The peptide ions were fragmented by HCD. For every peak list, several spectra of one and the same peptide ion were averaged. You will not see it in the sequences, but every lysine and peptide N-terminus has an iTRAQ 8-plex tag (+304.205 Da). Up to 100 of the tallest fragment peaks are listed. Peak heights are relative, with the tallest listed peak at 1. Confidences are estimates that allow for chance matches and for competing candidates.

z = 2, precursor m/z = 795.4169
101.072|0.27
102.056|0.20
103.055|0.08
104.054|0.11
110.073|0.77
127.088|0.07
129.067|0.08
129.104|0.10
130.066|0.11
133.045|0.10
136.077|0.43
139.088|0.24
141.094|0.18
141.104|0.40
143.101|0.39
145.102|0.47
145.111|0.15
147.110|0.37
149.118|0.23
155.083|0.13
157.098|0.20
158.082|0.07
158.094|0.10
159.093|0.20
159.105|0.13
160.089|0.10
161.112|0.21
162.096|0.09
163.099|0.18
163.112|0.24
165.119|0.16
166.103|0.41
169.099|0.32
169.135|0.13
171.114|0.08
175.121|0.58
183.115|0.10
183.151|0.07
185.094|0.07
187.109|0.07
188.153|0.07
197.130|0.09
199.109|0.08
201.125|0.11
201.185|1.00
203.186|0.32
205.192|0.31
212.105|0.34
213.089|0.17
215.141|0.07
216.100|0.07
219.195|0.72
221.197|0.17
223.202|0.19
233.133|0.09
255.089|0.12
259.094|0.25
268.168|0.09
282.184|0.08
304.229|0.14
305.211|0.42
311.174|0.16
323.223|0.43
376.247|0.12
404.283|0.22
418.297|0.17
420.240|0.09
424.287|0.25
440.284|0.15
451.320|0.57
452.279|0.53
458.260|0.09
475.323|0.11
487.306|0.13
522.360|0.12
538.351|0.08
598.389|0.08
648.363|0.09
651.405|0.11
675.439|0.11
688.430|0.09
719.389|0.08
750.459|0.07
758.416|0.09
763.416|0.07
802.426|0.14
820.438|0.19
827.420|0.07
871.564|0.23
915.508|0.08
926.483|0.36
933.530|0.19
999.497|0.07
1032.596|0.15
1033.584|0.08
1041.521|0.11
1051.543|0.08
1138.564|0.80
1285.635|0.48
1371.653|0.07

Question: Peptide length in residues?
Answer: The peptide is 10 residues long.

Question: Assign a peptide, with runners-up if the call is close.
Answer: FPDYFEQLAR
Conf.: very high

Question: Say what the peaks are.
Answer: {"Q immonium": 101.072, "E immonium": 102.056, "Y immonium": 136.077, "y1-17": 158.094, "y1": 175.121, "whole tag": 305.211, "a1": 424.287, "b1": 452.279, "y4": 487.306, "y6": 763.416, "b4": 827.420, "y7": 926.483, "y8": 1041.521, "y9": 1138.564}

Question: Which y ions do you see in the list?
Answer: y1, y4, y6, y7, y8 and y9.

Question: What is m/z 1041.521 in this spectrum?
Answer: That peak, m/z 1041.521, is y8: the last 8 residues (DYFEQLAR), charge 1+.